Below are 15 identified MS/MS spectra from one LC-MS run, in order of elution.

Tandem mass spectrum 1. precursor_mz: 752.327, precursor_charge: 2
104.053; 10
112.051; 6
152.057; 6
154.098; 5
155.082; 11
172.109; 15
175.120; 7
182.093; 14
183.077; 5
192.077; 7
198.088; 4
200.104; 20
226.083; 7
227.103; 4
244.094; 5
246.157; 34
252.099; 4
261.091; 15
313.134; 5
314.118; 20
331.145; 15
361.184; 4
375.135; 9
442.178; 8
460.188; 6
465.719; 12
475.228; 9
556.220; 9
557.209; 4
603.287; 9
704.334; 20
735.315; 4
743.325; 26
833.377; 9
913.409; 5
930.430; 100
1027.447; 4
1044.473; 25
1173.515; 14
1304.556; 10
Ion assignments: 104.05 [imm M], 172.11 [a2], 175.12 [y1], 182.09 [b2-H2O], 183.08 [b2-NH3], 200.10 [b2], 226.08 [int. EN-H2O], 227.10 [int. PE], 244.09 [int. EN], 246.16 [y2], 261.09 [int. ME], 313.13 [b3-H2O], 314.12 [b3-NH3], 331.15 [b3], 361.18 [y3], 375.14 [int. MEN], 442.18 [b4-H2O], 460.19 [b4], 465.72 [y8(2+)], 475.23 [y4], 556.22 [b5-H2O], 557.21 [b5-NH3], 603.29 [y5], 704.33 [y6], 743.33 [prec-H2O(2+)], 833.38 [y7], 913.41 [y8-NH3], 930.43 [y8], 1027.45 [y9-NH3], 1044.47 [y9], 1173.52 [y10], 1304.56 [y11]
Plausible peptides:
- QAMENPETQNDAR 99%
Observed mass: 1502.639 Da

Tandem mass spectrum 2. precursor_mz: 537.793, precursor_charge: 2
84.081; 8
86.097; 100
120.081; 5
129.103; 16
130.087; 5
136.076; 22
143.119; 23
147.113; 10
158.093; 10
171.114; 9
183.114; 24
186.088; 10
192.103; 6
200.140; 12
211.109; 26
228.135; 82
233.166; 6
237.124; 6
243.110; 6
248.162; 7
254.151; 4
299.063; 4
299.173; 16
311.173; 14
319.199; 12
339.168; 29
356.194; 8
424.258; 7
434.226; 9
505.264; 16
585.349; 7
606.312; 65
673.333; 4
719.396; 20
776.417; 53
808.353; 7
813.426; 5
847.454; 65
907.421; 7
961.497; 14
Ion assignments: 84.08 [imm K-NH3], 86.10 [imm L/I], 129.10 [y1-H2O], 130.09 [y1-NH3], 143.12 [int. GL-CO], 147.11 [y1], 158.09 [int. NA-CO], 171.11 [int. GL], 186.09 [int. NA], 200.14 [a2], 211.11 [b2-NH3], 228.14 [b2], 243.11 [int. NAG], 248.16 [y2], 299.17 [b3], 319.20 [y3], 339.17 [b4-NH3], 356.19 [b4], 434.23 [y4], 505.26 [y5], 606.31 [y6], 719.40 [y7], 776.42 [y8], 847.45 [y9], 961.50 [y10]
Plausible peptides:
- LNAGLTADATK 99%
Observed mass: 1073.571 Da

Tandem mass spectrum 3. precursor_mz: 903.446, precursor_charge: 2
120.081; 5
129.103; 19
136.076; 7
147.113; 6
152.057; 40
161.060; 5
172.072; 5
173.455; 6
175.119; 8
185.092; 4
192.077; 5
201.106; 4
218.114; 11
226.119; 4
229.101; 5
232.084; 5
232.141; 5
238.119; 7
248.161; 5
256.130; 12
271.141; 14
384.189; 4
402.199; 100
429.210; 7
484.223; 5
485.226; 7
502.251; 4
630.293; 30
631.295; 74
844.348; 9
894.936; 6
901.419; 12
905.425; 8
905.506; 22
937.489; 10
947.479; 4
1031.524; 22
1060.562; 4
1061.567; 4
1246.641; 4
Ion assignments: 129.10 [y1-H2O], 147.11 [y1], 248.16 [y2], 429.21 [b4], 894.94 [prec-NH3(2+)], 947.48 [y8], 1060.56 [y9], 1061.57 [y9 isotope], 1246.64 [y10]
Plausible peptides:
- DGKQMWLDKNDNITK 90%
Observed mass: 1804.877 Da

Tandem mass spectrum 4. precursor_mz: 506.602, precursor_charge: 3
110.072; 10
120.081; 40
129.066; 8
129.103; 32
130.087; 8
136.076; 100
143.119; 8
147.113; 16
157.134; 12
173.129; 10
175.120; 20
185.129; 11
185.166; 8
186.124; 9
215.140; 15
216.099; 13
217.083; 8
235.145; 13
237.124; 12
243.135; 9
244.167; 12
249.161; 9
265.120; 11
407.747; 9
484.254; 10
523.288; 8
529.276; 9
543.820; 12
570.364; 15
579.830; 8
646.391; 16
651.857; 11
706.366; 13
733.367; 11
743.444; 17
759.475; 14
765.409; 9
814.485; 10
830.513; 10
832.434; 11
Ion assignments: 175.12 [y1], 216.10 [b2], 543.82 [y10(2+)], 646.39 [y5], 651.86 [y12(2+)], 759.48 [y6], 830.51 [y7]
Plausible peptides:
- TNSEANAALTELKR 90%
Observed mass: 1516.784 Da

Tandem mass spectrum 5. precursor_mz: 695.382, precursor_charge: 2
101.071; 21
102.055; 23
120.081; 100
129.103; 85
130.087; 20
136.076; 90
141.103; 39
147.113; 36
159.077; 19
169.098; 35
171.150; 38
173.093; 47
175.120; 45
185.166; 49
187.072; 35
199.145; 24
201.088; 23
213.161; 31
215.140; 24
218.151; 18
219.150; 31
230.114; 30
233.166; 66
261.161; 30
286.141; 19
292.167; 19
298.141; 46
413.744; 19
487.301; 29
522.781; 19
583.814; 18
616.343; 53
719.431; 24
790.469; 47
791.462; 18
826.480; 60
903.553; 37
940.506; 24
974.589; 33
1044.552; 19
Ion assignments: 101.07 [imm Q], 102.06 [imm E], 129.10 [y1-H2O], 130.09 [y1-NH3], 147.11 [y1], 159.08 [a2], 187.07 [b2], 719.43 [y7], 790.47 [y8], 903.55 [y9], 974.59 [y10]
Plausible peptides:
- GETQALATVTLGTK 90%
Observed mass: 1388.749 Da

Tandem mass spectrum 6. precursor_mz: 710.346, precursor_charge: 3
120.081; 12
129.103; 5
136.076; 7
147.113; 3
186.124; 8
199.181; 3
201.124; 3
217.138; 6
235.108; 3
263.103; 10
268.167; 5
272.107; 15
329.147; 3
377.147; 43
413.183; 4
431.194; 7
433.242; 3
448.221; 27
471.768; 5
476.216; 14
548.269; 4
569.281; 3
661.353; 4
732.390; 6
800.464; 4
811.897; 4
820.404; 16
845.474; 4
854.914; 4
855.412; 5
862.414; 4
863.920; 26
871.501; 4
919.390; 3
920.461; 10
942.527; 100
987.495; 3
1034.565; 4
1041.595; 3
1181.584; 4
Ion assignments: 120.08 [imm F], 129.10 [y1-H2O], 147.11 [y1], 272.11 [b3-H2O], 569.28 [y5], 811.90 [y15-NH3(2+)], 820.40 [y15(2+)], 854.91 [y16-H2O(2+)], 855.41 [y16-NH3(2+)], 863.92 [y16(2+)], 920.46 [y17(2+)], 987.50 [y9], 1181.58 [y11]
Plausible peptides:
- ASMISPDFVGHTFAVHNGNK 90%
Observed mass: 2128.016 Da

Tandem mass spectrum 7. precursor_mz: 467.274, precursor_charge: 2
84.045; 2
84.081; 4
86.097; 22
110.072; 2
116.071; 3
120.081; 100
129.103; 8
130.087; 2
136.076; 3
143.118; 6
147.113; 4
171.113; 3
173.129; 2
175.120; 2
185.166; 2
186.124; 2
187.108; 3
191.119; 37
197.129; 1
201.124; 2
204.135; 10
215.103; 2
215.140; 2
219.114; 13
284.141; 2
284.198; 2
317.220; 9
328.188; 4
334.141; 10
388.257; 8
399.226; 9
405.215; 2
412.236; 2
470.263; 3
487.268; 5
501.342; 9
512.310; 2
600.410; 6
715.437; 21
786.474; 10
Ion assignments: 84.08 [imm K-NH3], 86.10 [imm L/I], 120.08 [imm F], 129.10 [y1-H2O], 130.09 [y1-NH3], 143.12 [int. IG-CO], 147.11 [y1], 171.11 [int. IG], 186.12 [y2-H2O], 187.11 [y2-NH3], 191.12 [a2], 204.14 [y2], 215.10 [int. DV], 219.11 [b2], 284.20 [int. VLA], 317.22 [y3], 328.19 [int. DVL], 334.14 [b3], 388.26 [y4], 399.23 [int. ADVL], 501.34 [y5], 600.41 [y6], 715.44 [y7], 786.47 [y8]
Plausible peptides:
- FADVLAIGK 99%
Observed mass: 932.533 Da

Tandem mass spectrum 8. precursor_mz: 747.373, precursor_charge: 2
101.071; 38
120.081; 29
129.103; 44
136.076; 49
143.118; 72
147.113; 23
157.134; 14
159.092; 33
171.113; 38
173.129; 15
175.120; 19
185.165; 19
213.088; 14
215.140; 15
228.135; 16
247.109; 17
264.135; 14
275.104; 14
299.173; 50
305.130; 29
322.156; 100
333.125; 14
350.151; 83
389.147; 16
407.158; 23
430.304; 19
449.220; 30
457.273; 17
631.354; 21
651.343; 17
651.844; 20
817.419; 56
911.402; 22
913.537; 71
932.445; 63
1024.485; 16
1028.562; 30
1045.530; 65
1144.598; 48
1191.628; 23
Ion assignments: 101.07 [imm Q], 136.08 [imm Y], 159.09 [imm W], 175.12 [y1], 322.16 [a2], 350.15 [b2], 449.22 [b3], 631.35 [y6], 1045.53 [y10], 1144.60 [y11]
Plausible peptides:
- WYVVDAEGQTLGR 90%
Observed mass: 1492.731 Da

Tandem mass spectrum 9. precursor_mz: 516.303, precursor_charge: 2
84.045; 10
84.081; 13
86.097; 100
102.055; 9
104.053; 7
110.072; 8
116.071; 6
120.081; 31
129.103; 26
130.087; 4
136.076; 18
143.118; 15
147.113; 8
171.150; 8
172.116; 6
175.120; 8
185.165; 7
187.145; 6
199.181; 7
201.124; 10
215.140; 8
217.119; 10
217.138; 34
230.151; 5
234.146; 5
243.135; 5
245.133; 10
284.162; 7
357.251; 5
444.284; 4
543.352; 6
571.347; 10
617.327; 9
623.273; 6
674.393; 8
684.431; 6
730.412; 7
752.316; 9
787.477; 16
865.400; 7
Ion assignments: 84.08 [imm K-NH3], 86.10 [imm L/I], 104.05 [imm M], 129.10 [y1-H2O], 130.09 [y1-NH3], 147.11 [y1], 217.14 [a2], 245.13 [b2], 284.16 [int. VSP], 357.25 [y3], 444.28 [y4], 543.35 [y5], 674.39 [y6], 787.48 [y7]
Plausible peptides:
- MIIMVSPLK 99%
Observed mass: 1030.591 Da

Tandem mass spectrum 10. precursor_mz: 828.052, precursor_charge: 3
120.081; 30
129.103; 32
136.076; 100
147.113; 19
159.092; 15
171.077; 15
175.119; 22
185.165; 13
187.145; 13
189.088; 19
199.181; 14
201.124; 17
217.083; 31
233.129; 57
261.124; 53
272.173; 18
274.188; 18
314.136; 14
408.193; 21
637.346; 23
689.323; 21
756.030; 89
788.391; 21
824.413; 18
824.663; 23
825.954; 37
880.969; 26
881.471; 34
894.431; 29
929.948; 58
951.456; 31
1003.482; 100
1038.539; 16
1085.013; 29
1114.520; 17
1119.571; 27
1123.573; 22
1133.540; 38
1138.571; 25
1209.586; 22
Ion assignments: 120.08 [imm F], 129.10 [y1-H2O], 136.08 [imm Y], 147.11 [y1], 189.09 [a2], 217.08 [b2], 233.13 [int. PY-CO], 261.12 [int. PY], 314.14 [b3], 408.19 [int. PYF], 756.03 [y20(3+)], 894.43 [y16(2+)], 929.95 [y17(2+)], 1003.48 [y18(2+)], 1085.01 [y19(2+)], 1119.57 [y10], 1133.54 [y20(2+)]
Plausible peptides:
- TDPYFASDETHVMQVESVDALK 90%
Observed mass: 2481.134 Da

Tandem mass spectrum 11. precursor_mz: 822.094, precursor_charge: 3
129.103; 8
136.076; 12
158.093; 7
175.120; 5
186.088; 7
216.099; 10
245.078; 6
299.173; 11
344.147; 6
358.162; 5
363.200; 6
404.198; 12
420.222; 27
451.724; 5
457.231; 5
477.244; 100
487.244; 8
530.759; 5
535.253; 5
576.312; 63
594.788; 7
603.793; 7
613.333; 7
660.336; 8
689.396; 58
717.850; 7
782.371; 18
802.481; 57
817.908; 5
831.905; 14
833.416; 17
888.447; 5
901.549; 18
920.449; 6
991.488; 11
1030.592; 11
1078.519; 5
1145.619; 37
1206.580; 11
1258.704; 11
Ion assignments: 136.08 [imm Y], 158.09 [a2], 175.12 [y1], 186.09 [b2], 216.10 [int. SQ], 245.08 [int. DE], 299.17 [b3], 344.15 [int. DEV], 358.16 [int. IDE], 363.20 [y3], 420.22 [y4], 451.72 [b9-H2O(2+)], 457.23 [int. IDEV], 477.24 [y5], 487.24 [b10-H2O(2+)], 530.76 [b11-H2O(2+)], 576.31 [y6], 594.79 [b12-H2O(2+)], 603.79 [b12(2+)], 613.33 [b6], 660.34 [b13(2+)], 689.40 [y7], 717.85 [b14(2+)], 782.37 [b15(2+)], 802.48 [y8], 831.91 [b16(2+)], 833.42 [b8], 888.45 [b17(2+)], 901.55 [y9], 920.45 [b9], 991.49 [b10], 1030.59 [y10], 1078.52 [b11], 1145.62 [y11], 1206.58 [b12], 1258.70 [y12]
Plausible peptides:
- NALKDAGYSASQIDEVILVGGSTR 99%
Observed mass: 2463.260 Da

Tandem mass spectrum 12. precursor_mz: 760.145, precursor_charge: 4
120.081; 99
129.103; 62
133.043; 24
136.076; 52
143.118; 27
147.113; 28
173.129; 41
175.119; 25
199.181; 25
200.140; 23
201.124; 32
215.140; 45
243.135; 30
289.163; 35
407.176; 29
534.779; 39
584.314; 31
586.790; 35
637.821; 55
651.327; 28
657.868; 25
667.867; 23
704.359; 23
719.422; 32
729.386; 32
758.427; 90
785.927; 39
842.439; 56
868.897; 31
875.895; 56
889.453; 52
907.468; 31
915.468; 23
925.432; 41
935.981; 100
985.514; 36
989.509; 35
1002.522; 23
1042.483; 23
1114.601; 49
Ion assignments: 120.08 [imm F], 175.12 [y1], 289.16 [y2], 534.78 [b9(2+)], 584.31 [b10(2+)], 729.39 [y12(2+)], 785.93 [y13(2+)], 907.47 [y15(2+)], 935.98 [y16(2+)], 985.51 [y17(2+)], 1002.52 [y8]
Plausible peptides:
- IKHPSEFTQVGNEIEVQVLEIDKDNR 90%
Observed mass: 3036.551 Da

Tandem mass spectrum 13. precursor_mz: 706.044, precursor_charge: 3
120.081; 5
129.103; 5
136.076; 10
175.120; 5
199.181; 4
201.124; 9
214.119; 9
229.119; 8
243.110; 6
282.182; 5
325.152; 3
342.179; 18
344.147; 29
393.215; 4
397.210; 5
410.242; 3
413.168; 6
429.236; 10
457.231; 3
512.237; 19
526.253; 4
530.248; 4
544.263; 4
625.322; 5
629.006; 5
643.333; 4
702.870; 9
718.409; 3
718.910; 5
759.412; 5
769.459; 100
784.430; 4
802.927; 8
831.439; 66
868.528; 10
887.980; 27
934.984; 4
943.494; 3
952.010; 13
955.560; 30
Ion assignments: 175.12 [y1], 214.12 [b2], 325.15 [b3-NH3], 342.18 [b3], 702.87 [y12(2+)], 759.41 [y13(2+)], 802.93 [y14(2+)], 831.44 [y15(2+)], 887.98 [y16(2+)], 952.01 [y17(2+)]
Plausible peptides:
- VNQIGSLTETLRAVEMAQR 90%
Observed mass: 2115.110 Da
Probable second peptide in the scan: LDDISVPGVDLIR, charge 2, m/z 706.39; its peaks: 229.12 [b2], 344.15 [b3], 457.23 [b4], 544.26 [b5], 643.33 [b6], 769.46 [y7], 868.53 [y8], 955.56 [y9]

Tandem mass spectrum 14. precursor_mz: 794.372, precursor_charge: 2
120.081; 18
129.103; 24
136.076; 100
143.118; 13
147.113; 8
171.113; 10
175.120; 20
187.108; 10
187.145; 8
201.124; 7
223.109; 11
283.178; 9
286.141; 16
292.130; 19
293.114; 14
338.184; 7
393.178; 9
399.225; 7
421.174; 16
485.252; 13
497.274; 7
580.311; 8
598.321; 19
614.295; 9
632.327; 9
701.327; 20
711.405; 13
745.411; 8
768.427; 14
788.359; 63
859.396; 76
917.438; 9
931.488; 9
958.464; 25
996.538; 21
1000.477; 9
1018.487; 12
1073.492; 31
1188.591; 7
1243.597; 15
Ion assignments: 120.08 [imm F], 129.10 [y1-H2O], 136.08 [imm Y], 147.11 [y1], 187.11 [y2-NH3], 223.11 [a2], 286.14 [int. IDG], 632.33 [y6], 745.41 [y7], 931.49 [y8]
Plausible peptides:
- YSGDSFWIAEIDGK 90%
Observed mass: 1586.729 Da

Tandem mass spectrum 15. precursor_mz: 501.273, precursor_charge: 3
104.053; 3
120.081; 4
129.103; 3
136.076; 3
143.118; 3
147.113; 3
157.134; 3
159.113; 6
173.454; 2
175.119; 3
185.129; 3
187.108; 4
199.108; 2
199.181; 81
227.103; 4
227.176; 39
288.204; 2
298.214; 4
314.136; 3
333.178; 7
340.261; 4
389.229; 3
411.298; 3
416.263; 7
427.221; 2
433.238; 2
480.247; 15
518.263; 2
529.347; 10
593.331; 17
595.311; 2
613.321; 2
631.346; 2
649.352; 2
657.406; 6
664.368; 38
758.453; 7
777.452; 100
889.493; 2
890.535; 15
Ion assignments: 104.05 [imm M], 159.11 [a2], 175.12 [y1], 187.11 [b2], 288.20 [y2], 416.26 [y3], 529.35 [y4], 595.31 [b6-H2O], 613.32 [b6], 649.35 [y11-H2O(2+)], 657.41 [y5], 758.45 [y6], 889.49 [y7]
Plausible peptides:
- VSPESLMTQLQLR 90%
Observed mass: 1500.797 Da

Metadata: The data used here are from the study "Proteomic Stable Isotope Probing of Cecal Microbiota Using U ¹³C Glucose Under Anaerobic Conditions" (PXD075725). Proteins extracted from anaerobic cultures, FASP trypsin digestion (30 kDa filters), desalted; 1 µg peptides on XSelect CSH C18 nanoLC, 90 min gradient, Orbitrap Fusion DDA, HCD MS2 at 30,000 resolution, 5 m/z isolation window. Recorded for this sample: organism: mouse cecal microbiota; treatment: 100% U-13C glucose labelling; medium: deoxygenated M9 medium with 0.3 g/L sodium thioglycolate; setting: anaerobic incubation. The protease used was trypsin. The peptide ions were fragmented by HCD; the mass spectrometer was Orbitrap Fusion Lumos.